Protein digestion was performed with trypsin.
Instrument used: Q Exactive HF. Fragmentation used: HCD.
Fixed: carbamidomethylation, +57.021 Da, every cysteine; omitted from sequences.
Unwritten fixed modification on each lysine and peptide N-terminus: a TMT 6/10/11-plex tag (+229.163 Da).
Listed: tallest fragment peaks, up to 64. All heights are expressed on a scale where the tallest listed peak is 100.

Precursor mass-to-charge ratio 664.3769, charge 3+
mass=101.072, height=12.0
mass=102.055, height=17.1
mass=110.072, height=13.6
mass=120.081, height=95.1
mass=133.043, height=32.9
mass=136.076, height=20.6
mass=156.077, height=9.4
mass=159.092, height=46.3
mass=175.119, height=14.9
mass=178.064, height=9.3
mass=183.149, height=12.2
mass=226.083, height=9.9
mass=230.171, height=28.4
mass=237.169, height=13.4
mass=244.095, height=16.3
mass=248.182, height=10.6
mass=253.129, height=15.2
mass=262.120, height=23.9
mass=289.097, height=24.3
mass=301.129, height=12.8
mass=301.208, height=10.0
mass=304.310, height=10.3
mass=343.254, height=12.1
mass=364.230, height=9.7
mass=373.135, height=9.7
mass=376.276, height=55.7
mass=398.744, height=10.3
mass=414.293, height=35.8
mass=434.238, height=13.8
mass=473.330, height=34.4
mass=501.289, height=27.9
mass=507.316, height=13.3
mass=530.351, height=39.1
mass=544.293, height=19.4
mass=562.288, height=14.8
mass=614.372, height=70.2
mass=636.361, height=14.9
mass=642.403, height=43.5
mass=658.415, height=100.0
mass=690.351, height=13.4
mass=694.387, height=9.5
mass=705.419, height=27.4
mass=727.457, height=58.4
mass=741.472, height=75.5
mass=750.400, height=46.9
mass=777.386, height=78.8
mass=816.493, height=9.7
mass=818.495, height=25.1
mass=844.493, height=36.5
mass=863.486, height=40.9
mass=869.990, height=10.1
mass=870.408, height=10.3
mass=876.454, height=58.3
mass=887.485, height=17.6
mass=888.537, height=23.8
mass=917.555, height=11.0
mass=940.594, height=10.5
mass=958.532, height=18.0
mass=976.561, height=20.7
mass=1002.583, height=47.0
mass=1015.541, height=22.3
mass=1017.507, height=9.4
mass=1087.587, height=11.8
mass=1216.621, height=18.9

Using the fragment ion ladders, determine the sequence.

The precursor ion (m/z 664.3769, charge 3+) has a neutral mass of 1990.109 Da.

y series (read from the C-terminus; start 19.018, water plus a proton):
y1 156.077: +137.059 = H
y2 253.129: +97.052 = P
y(n) 636.361: +383.232 = a gap (residues unknown)
y(n) 750.400: +114.039 = N
y(n) 863.486: +113.086 = L/I
y(n) 976.561: +113.075 = L/I
The whole peptide (MH+) lies 1014.56 above the last y ion, matching a gap (residues unknown)

b fragments, read from the N-terminus, starting with one proton (1.007):
b(n) 501.289: +500.282 = possibly D + R, after taking off the terminal +229.16 (order not shown)
b(n) 614.372: +113.083 = L/I
b(n) 727.457: +113.085 = L/I
b(n) 887.485: +160.028 = C(+57.02)
b(n) 1015.541: +128.056 = Q

Combined: [500.282]LLCQLLN[383.232]PH. These steps give only the mass of each gap. I and L are not distinguished.

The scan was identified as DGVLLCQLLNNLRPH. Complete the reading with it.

500.282 Da is [+229.1629]-DGV, whose residues add up to 500.280.
383.232 Da is NLR, whose residues add up to 383.228.
Calculated mass 1990.099 Da; observed 1990.109 Da.

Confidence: very high
Peak labels: 156.077 y1, 253.129 y2, 636.361 y5, 750.400 y6, 863.486 y7, 976.561 y8, 501.289 b3, 614.372 b4, 727.457 b5, 887.485 b6, 1015.541 b7, 869.990 b13^2+, 1087.587 y9-NH3, 101.072 Imm-Q, 110.072 Imm-H, 133.043 Imm-C(cam), 230.171 whole tag
Further peaks fit a co-eluting peptide: LIGEVFNIVSQQSTAR [z=3] - 175.119 y1, 434.238 y4, 642.403 b4, 690.351 y6, 741.472 b5, 777.386 y7, 876.454 y8, 888.537 b6, 1002.583 b7